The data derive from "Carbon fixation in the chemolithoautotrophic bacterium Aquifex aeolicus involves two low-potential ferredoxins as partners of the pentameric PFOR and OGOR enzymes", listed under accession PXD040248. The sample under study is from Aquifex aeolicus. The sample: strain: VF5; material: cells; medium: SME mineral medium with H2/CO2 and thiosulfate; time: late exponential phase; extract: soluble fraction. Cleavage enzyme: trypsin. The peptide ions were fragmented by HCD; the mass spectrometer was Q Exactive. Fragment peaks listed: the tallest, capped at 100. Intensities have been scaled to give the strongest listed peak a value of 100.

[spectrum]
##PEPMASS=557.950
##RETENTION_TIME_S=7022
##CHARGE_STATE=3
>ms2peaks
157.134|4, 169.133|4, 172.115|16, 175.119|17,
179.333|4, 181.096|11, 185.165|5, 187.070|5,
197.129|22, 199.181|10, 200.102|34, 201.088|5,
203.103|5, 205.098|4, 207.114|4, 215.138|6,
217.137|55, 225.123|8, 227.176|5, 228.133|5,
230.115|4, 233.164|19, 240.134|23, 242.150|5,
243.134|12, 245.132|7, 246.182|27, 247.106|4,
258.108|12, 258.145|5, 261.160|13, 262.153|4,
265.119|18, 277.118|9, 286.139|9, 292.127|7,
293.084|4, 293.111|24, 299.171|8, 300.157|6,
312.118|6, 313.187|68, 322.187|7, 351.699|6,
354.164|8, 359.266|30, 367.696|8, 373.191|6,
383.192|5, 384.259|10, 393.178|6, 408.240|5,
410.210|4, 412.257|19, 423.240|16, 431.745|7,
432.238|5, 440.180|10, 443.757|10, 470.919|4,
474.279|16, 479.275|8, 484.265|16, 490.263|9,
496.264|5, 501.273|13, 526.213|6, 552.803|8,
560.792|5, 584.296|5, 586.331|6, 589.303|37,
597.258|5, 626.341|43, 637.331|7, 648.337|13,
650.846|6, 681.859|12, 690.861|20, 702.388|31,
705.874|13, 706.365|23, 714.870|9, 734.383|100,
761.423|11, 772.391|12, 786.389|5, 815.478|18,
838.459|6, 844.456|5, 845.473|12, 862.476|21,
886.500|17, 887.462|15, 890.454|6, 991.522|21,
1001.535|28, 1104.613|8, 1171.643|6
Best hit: GAYEFLEKPFSVER (confident, 99%)
Modified residues: none | Elemental formula: C78H114N18O23 | Calculated monoisotopic mass: 1670.8304 Da | Bonds covered: 10 of 13 | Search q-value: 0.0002 | Source protein: Transcriptional regulator (NtrC family) (ntrC4, O66551)
Fragment matches: 175.119 = y1, 292.127 = b3, 367.696 = y6(2+), 431.745 = y7(2+), 440.180 = int. YEF, 490.263 = y4, 496.264 = y8(2+), 552.803 = y9(2+), 626.341 = y10(2+), 637.331 = y5, 681.859 = y11-H2O(2+), 690.861 = y11(2+), 734.383 = y6, 772.391 = y12(2+), 844.456 = y7-H2O, 862.476 = y7, 991.522 = y8, 1104.613 = y9
Likely interfering peptide: MLQEAVDALIDNGKR (3+, m/z 558.29): 245.132 = b2, 373.191 = b3, 474.279 = y4, 589.303 = y5, 702.388 = y6, 815.478 = y7, 1001.535 = y9, 1171.643 = y11